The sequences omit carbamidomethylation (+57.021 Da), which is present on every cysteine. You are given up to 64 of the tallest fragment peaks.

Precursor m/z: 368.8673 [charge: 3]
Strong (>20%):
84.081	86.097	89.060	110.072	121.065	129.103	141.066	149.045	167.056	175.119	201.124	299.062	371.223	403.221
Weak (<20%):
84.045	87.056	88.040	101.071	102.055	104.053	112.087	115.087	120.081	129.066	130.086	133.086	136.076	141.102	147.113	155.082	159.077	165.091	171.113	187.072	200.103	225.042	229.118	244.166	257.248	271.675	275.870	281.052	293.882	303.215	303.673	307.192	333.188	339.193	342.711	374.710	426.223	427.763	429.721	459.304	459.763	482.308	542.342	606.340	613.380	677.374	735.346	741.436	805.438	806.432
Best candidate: ADLGAAM[+15.9949]GVKR
Confidence: confident, 99%
Molecular formula: C45H81N15O15S; Precursor mass error: +3.9 ppm; Bond coverage: 8 of 10; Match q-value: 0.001; Protein match: H/ACA ribonucleoprotein complex subunit 2 (NHP2, Q9V3U2); Protein's organism: Drosophila melanogaster; Neutral mass: 1103.580 Da; Stretches of unproven order: A1-D2, G8-V9
Identified fragments: 84.081 is imm(K-NH3) | 86.097 is imm(L/I) | 88.040 is imm(D) | 104.053 is imm(M) | 112.087 is imm(R-NH3) | 159.077 is a2 | 175.119 is y1 | 187.072 is b2 | 200.103 is internal GAA | 271.675 is y5-CH4SO^2 | 303.215 is y2 | 303.673 is y5^2 | 307.192 is y6-CH4SO^2 | 339.193 is y6^2 | 342.711 is y7-CH4SO^2 | 371.223 is y8-CH4SO^2 | 374.710 is y7^2 | 403.221 is y8^2 | 427.763 is y9-CH4SO^2 | 459.304 is y4 | 459.763 is y9^2 | 542.342 is y5-CH4SO | 606.340 is y5 | 613.380 is y6-CH4SO | 677.374 is y6 | 741.436 is y8-CH4SO | 805.438 is y8

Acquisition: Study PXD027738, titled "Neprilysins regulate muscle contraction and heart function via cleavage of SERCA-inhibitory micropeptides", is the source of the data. The sample analysed here came from Drosophila melanogaster. The study asks how the Drosophila endopeptidase Neprilysin 4 (Nep4) regulates SERCA-inhibitory Sarcolamban micropeptides, and through them muscle contraction and heart function. In this dataset, anti-GFP pull-downs from third instar larvae expressing GFP-tagged Nep4 in muscle were run to find interaction partners. Label-free quantification was planned against GFP-only control genotypes. Recorded for this sample: material: third instar larvae; genotype: mef2-Gal4 > UAS-Nep4A::roGFP (muscle overexpression of GFP-tagged Nep4); treatment: bait: Nep4A::roGFP; extract: anti-GFP pull-down, on-bead tryptic digest. Peptides were generated by digestion with trypsin. MS instrument: Q Exactive.